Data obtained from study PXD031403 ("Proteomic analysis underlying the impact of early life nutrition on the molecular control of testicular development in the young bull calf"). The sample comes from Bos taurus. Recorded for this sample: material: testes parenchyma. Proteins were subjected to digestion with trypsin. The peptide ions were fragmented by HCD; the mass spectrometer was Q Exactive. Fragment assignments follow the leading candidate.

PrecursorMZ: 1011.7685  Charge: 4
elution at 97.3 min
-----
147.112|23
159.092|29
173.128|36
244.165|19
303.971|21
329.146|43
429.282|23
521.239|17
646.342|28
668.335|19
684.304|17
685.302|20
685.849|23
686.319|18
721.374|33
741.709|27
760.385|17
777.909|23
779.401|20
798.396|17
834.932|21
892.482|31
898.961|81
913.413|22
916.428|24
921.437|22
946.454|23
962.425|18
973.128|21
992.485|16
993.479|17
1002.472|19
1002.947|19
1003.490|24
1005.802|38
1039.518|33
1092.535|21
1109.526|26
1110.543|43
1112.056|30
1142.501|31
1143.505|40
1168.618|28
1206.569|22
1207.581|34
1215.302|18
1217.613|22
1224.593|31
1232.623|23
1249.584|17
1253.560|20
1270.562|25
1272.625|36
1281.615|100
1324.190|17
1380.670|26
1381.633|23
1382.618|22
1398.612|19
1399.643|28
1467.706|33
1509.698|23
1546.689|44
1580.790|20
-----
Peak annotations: 147.112: y1, 646.342: y5, 892.482: y7, 1039.518: y8, 1110.543: y9, 1224.593: y10, 1281.615: y11, 1380.670: y12, 1467.706: y13, 1580.790: y14, 685.849: b11++, 721.374: b12++, 777.909: b13++, 834.932: b14++, 898.961: b15++, 1112.056: b19++, 741.709: b19+++, 1168.618: b20++, 779.401: b20+++, 1232.623: b21++, 1092.535: y9-H2O, 1206.569: y10-H2O, 1207.581: y10-NH3, 1217.613: y11-CH4SO, 1324.190: b23-NH3++, 668.335: internal-PSNQLQ
Match: EIHHSFQHLLQALNQPSNQLQLSVGNAM(ox)FVQEELK (99%)
Modifications: oxidation on M28
Monoisotopic mass: 4043.0323 Da
Matched intensity: 47%
Bond coverage: 17 of 34
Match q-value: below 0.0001
Neutral mass: 4043.045 Da
Order taken from the database: E1-Q11, P16-Q19, F29-V30, Q31-L34